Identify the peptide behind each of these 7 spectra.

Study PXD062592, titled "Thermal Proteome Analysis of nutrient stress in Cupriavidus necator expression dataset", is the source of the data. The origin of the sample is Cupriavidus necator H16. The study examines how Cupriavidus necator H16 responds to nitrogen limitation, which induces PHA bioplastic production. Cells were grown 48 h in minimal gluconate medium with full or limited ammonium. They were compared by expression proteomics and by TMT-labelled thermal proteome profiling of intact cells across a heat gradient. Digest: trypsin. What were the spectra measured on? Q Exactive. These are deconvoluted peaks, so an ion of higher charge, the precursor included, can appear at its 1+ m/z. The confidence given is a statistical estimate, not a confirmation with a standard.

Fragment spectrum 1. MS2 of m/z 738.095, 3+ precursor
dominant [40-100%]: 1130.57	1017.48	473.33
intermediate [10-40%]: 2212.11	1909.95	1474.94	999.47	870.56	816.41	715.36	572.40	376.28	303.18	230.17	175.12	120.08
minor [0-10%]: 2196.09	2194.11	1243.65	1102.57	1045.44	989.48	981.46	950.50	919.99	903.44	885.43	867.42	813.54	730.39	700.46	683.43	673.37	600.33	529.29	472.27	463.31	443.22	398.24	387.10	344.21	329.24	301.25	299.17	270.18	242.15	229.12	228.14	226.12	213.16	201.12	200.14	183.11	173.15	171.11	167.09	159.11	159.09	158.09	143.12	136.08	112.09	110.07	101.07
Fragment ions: 376.28 (y1+ +K[TMT6plex]) | 473.33 (y2+ +P) | 572.40 (y3+ +V) | 700.46 (y4+ +Q) | 813.54 (y5+ +I) | 870.56 (y6+ +G) | 344.21 (b1+ +[TMT6plex]-N) | 472.27 (b2+ +Q) | 529.29 (b3+ +G) | 600.33 (b4+ +A) | 715.36 (b5+ +D) | 816.41 (b6+ +T) | 903.44 (b7+ +S) | 1017.48 (b8+ +N) | 1130.57 (b9+ +I) | 1243.65 (b10+ +L) | 683.43 (y4-NH3+) | 885.43 (b7-H2O+) | 999.47 (b8-H2O+) | 989.48 (a8+) | 1102.57 (a9+) | 143.12 (int(GI-CO)) | 171.11 (int(GI)) | 200.14 (int(NI-CO)) | 213.16 (int(LV)) | 228.14 (int(NI)) | 242.15 (int(IQ)) | 299.17 (int(GIQ)) | 398.24 (int(VGIQ)) | 101.07 (imm Q) | 230.17 (cleaved tag)
Putative peptide: [TMT6plex]-NQGADTSNILVGIQVPK[TMT6plex] 99%
Matched intensity: 69%
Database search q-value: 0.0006
Source protein: L-threonine dehydratase (ilvA, Q0KEJ4)
Location: 465-481
Measured neutral mass: 2211.263 Da
Order not shown by the fragments: none

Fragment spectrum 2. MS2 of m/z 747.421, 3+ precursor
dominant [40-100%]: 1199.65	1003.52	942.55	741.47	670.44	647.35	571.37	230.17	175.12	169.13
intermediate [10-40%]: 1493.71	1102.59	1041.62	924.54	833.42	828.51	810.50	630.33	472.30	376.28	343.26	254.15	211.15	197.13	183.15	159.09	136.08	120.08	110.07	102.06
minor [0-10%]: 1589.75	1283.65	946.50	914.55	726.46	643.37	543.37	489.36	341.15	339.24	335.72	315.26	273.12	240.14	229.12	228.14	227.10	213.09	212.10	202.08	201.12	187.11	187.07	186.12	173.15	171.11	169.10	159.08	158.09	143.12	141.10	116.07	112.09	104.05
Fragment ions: 175.12 (y1+ +R) | 647.35 (y5+) | 833.42 (y7+ +GE) | 946.50 (y8+ +L) | 1003.52 (y9+ +G) | 1102.59 (y10+ +V) | 1199.65 (y11+ +P) | 343.26 (b1+ +[TMT6plex]-I) | 472.30 (b2+ +E) | 571.37 (b3+ +V) | 670.44 (b4+ +V) | 741.47 (b5+ +A) | 828.51 (b6+ +S) | 942.55 (b7+ +N) | 1041.62 (b8+ +V) | 158.09 (y1-NH3+) | 273.12 (y2-NH3+) | 630.33 (y5-NH3+) | 810.50 (b6-H2O+) | 924.54 (b7-H2O+) | 315.26 (a1+) | 543.37 (a3+) | 914.55 (a7+) | 143.12 (int(VA-CO)) | 159.08 (int(AS)) | 169.13 (int(VP-CO)) | 171.11 (int(VA)) | 183.15 (int(PL-CO)) | 187.07 (int(GE)) | 197.13 (int(VP)) | 201.12 (int(EV-CO)) | 202.08 (int(SN)) | 211.15 (int(PL)) | 227.10 (int(EP)) | 228.14 (int(GLG)) | 229.12 (int(EV)) | 254.15 (int(PVG)) | 102.06 (imm E) | 112.09 (imm R-NH3) | 120.08 (imm F) | 230.17 (cleaved tag)
Putative peptide: [TMT6plex]-IEVVASNVPVGLGEPLFDR 99%
Matched intensity: 81%
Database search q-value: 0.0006
Source protein: Chorismate synthase (aroC, Q0KC14)
Location: 207-225
Measured neutral mass: 2239.241 Da
Order not shown by the fragments: G13-E14, P15-D18

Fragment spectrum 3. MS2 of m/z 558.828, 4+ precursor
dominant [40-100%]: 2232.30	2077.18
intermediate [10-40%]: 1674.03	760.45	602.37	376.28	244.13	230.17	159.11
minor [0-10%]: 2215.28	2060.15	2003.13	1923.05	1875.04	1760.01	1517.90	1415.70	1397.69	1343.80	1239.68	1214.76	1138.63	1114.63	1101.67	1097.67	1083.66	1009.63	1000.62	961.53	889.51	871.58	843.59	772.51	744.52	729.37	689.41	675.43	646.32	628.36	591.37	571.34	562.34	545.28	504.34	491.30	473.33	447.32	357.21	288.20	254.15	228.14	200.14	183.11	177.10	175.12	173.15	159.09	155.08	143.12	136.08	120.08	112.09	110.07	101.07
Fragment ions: 376.28 (y1+ +K[TMT6plex]) | 491.30 (y2+ +D) | 889.51 (y5+ +QNR) | 772.51 (b3+ +[TMT6plex]-K[TMT6plex]GQ) | 871.58 (b4+ +V) | 1000.62 (b5+ +E) | 1101.67 (b6+ +T) | 1214.76 (b7+ +I) | 1343.80 (b8+ +E) | 1083.66 (b6-H2O+) | 744.52 (a3+) | 843.59 (a4+) | 2232.30 (p+) | 101.07 (imm Q) | 112.09 (imm R-NH3) | 230.17 (cleaved tag)
Putative peptide: [TMT6plex]-K[TMT6plex]GQVETIEQNRDK[TMT6plex] 90%
Matched intensity: 40%
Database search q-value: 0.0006
Source protein: Metalloprotease PmbA (pmbA, Q0K887)
Location: 53-65
Measured neutral mass: 2231.283 Da
Order not shown by the fragments: K1-Q3, Q9-R11

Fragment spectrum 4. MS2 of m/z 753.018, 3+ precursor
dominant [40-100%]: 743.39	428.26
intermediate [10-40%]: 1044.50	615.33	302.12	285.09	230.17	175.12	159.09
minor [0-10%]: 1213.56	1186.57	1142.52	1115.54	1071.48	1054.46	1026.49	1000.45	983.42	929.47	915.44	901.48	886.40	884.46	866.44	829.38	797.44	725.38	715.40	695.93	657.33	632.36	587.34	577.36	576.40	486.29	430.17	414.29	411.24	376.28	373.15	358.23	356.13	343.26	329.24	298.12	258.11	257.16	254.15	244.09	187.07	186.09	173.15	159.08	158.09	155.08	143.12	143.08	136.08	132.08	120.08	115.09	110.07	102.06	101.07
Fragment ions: 175.12 (y1+ +R) | 428.26 (y4+ +PGV) | 657.33 (y6+ +ND) | 829.38 (y8+ +GD) | 886.40 (y9+ +G) | 1000.45 (y10+ +N) | 1071.48 (y11+ +A) | 1142.52 (y12+ +A) | 1213.56 (y13+ +A) | 358.23 (b1+ +[TMT6plex]-Q) | 486.29 (b3+ +AG) | 615.33 (b4+ +E) | 743.39 (b5+ +Q) | 929.47 (b6+ +W) | 1044.50 (b7+ +D) | 1115.54 (b8+ +A) | 1186.57 (b9+ +A) | 158.09 (y1-NH3+) | 257.16 (y2-NH3+) | 411.24 (y4-NH3+) | 983.42 (y10-NH3+) | 1054.46 (y11-NH3+) | 725.38 (b5-H2O+) | 1026.49 (b7-H2O+) | 587.34 (a4+) | 715.40 (a5+) | 901.48 (a6+) | 115.09 (int(AA-CO)) | 143.08 (int(AA)) | 155.08 (int(PG)) | 159.08 (int(GE-CO)) | 186.09 (int(AN)) | 187.07 (int(GE)) | 254.15 (int(PGV)) | 258.11 (int(EQ)) | 302.12 (int(WD)) | 373.15 (int(WDA)) | 430.17 (int(QWD)) | 101.07 (imm Q) | 102.06 (imm E) | 159.09 (imm W) | 230.17 (cleaved tag)
Putative peptide: [TMT6plex]-QAGEQWDAAANGGDNDPGVR 99%
Matched intensity: 86%
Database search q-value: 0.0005
Source protein: Transaldolase (tal, Q0K979)
Location: 183-202
Measured neutral mass: 2256.032 Da
Order not shown by the fragments: A2-G3, G13-D14, N15-D16, P17-V19

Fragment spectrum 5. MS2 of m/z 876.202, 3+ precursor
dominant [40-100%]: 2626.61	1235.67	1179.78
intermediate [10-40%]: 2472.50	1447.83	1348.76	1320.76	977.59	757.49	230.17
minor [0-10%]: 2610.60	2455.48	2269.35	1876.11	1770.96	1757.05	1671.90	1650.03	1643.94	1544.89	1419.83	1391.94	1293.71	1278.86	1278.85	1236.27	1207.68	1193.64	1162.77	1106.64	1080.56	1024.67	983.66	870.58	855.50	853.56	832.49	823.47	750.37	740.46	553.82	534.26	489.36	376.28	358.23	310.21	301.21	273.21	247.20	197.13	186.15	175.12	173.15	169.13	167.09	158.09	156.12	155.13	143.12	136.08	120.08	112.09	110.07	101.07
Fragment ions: 376.28 (y1+ +K[TMT6plex]) | 757.49 (y4+ +PQR) | 870.58 (y5+ +I) | 983.66 (y6+ +L) | 1179.78 (y8+ +PV) | 1278.85 (y9+ +V) | 1391.94 (y10+ +I) | 1650.03 (y12+ +EE) | 2269.35 (y15+ +K[TMT6plex]FD) | 301.21 (b1+ +[TMT6plex]-A) | 358.23 (b2+ +G) | 977.59 (b5+ +K[TMT6plex]FD) | 1106.64 (b6+ +E) | 553.82 (b6++) | 1235.67 (b7+ +E) | 1348.76 (b8+ +I) | 1447.83 (b9+ +V) | 1544.89 (b10+ +P) | 1643.94 (b11+ +V) | 1757.05 (b12+ +L) | 740.46 (y4-NH3+) | 853.56 (y5-NH3+) | 1162.77 (y8-NH3+) | 273.21 (a1+) | 1207.68 (a7+) | 1320.76 (a8+) | 1419.83 (a9+) | 2626.61 (p+) | 169.13 (int(VP-CO)) | 197.13 (int(VP)) | 310.21 (int(IVP)) | 101.07 (imm Q) | 112.09 (imm R-NH3) | 120.08 (imm F) | 230.17 (cleaved tag)
Putative peptide: [TMT6plex]-AGK[TMT6plex]FDEEIVPVLIPQRK[TMT6plex] 99%
Matched intensity: 81%
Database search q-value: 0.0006
Source protein: Acetyl-CoA acetyltransferase (phaA, P14611)
Location: 192-208
Measured neutral mass: 2625.584 Da
Order not shown by the fragments: K3-D5, P14-R16

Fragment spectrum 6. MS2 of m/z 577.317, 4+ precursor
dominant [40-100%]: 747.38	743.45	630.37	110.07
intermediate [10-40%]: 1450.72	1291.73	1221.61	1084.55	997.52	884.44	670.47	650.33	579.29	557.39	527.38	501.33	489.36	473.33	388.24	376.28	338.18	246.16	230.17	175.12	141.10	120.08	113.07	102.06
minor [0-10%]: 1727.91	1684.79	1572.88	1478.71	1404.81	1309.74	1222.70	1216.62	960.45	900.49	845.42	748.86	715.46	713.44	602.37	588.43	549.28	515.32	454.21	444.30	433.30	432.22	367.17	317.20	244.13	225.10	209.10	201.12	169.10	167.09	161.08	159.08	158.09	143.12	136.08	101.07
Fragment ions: 175.12 (y1+ +R) | 246.16 (y2+ +A) | 432.22 (y4+ +GE) | 579.29 (y5+ +F) | 650.33 (y6+ +A) | 747.38 (y7+ +P) | 884.44 (y8+ +H) | 997.52 (y9+ +L) | 1084.55 (y10+ +S) | 1221.61 (y11+ +H) | 1450.72 (y14+ +SAA) | 317.20 (b1+ +[TMT6plex]-S) | 388.24 (b2+ +A) | 501.33 (b3+ +L) | 630.37 (b4+ +E) | 743.45 (b5+ +L) | 1222.70 (b10+) | 1309.74 (b11+ +S) | 158.09 (y1-NH3+) | 1291.73 (b11-H2O+) | 1404.81 (b12-H2O+) | 473.33 (a3+) | 602.37 (a4+) | 715.46 (a5+) | 141.10 (int(PA-CO)) | 159.08 (int(SA)) | 169.10 (int(PA)) | 201.12 (int(LS)) | 209.10 (int(AH)) | 225.10 (int(HS)) | 338.18 (int(HSL)) | 367.17 (int(SAAH)) | 102.06 (imm E) | 110.07 (imm H) | 120.08 (imm F) | 230.17 (cleaved tag)
Putative peptide: [TMT6plex]-SALELLSAAHSLHPAFGEAR 99%
Matched intensity: 73%
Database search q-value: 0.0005
Source protein: D-amino-acid oxidase (thiO, Q0KF33)
Location: 283-302
Measured neutral mass: 2305.239 Da
Order not shown by the fragments: S7-A9, G17-E18

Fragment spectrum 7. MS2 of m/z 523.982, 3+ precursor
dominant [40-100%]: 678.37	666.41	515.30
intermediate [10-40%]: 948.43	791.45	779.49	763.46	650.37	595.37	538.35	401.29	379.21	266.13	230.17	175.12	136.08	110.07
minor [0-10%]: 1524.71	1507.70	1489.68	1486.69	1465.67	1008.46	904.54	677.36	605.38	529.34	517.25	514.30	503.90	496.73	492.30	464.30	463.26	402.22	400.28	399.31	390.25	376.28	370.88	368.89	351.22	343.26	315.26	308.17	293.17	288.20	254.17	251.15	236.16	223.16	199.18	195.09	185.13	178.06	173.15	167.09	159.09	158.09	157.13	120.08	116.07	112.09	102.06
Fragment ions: 175.12 (y1+ +R) | 288.20 (y2+ +L) | 401.29 (y3+ +L) | 538.35 (y4+ +H) | 595.37 (y5+ +G) | 666.41 (y6+ +A) | 779.49 (y7+ +L) | 390.25 (y7++) | 343.26 (b1+ +[TMT6plex]-L) | 400.28 (b2+ +G) | 515.30 (b3+ +D) | 678.37 (b4+ +Y) | 791.45 (b5+ +I) | 904.54 (b6+ +L) | 158.09 (y1-NH3+) | 315.26 (a1+) | 650.37 (a4+) | 763.46 (a5+) | 157.13 (int(LA-CO)) | 167.09 (int(GH-CO)) | 185.13 (int(LA)) | 195.09 (int(GH)) | 223.16 (int(HL-CO)) | 251.15 (int(HL)) | 266.13 (int(AGH)) | 308.17 (int(GHL)) | 379.21 (int(LAGH)) | 110.07 (imm H) | 112.09 (imm R-NH3) | 136.08 (imm Y) | 230.17 (cleaved tag)
Putative peptide: [TMT6plex]-LGDYILAGHLLR 99%
Matched intensity: 77%
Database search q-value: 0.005
Measured neutral mass: 1568.924 Da
Order not shown by the fragments: none